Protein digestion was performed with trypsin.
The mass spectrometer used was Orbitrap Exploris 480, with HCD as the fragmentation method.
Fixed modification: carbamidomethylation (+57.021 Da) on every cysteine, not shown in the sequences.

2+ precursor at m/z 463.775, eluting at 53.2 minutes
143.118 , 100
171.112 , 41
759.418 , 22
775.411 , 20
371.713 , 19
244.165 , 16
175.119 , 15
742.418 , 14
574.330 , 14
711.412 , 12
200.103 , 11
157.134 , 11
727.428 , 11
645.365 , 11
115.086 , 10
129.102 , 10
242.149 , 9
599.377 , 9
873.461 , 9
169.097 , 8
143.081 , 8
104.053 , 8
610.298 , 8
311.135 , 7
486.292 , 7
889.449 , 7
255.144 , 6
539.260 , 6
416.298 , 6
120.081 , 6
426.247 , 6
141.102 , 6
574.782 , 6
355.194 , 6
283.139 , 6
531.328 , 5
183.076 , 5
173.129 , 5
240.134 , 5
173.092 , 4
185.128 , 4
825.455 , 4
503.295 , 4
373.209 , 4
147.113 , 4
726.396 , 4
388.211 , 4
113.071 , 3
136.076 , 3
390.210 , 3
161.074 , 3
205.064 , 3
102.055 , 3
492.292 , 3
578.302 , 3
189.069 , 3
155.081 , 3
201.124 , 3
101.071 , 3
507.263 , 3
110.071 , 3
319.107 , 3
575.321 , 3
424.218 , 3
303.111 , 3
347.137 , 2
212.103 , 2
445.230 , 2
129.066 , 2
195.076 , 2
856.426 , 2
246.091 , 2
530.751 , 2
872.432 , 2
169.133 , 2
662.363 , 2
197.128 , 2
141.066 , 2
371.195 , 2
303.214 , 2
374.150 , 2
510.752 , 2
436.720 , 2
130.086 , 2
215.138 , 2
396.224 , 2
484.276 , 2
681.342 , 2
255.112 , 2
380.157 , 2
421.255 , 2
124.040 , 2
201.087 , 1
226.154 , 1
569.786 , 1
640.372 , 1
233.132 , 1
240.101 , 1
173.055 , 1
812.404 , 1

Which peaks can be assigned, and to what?
- 101.071: Imm-Q
- 157.134: a2
- 175.119: y1
- 185.128: b2
- 371.713: y7++
- 390.210: y3
- 503.295: y4
- 574.330: y5
- 645.365: y6
- 742.418: y7

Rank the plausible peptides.
#1 ALPAAISQR, firm, 99%
Another precursor seems to contribute: AVAAGM[+15.9949]NPMDLKR (3+), giving b2 171.112, b3 242.149, y2 303.214, y3 416.298, y4 531.328, y5 662.363, y6 759.418, y7 873.461